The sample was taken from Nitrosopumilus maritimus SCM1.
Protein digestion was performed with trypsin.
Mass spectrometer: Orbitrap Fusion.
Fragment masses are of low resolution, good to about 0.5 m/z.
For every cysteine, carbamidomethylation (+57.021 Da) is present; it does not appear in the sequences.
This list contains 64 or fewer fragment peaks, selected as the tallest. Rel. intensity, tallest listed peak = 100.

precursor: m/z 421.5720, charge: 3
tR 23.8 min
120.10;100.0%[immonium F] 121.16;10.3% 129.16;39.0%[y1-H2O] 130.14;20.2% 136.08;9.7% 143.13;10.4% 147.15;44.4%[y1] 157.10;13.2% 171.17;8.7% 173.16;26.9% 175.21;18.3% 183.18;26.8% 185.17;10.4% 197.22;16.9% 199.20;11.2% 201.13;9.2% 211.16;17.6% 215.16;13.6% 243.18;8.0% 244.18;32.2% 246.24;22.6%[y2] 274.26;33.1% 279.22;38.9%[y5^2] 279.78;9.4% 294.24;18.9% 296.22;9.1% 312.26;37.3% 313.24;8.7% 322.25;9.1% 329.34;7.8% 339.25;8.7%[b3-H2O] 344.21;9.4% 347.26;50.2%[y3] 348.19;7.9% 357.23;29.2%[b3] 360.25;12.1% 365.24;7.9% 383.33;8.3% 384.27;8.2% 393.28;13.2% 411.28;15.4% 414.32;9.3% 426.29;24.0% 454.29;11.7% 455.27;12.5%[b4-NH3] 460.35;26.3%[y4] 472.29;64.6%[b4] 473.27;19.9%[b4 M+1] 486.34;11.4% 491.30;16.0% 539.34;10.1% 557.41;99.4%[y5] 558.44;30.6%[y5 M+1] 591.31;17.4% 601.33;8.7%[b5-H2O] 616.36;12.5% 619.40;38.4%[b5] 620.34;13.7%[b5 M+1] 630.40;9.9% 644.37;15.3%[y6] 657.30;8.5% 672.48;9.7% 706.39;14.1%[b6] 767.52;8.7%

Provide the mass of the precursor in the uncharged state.
Using (m/z − 1.00728) × 3, the mass is 1261.694 Da.

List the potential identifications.
KLDDFSPITVK
Confidence: near certain
Could also be: none found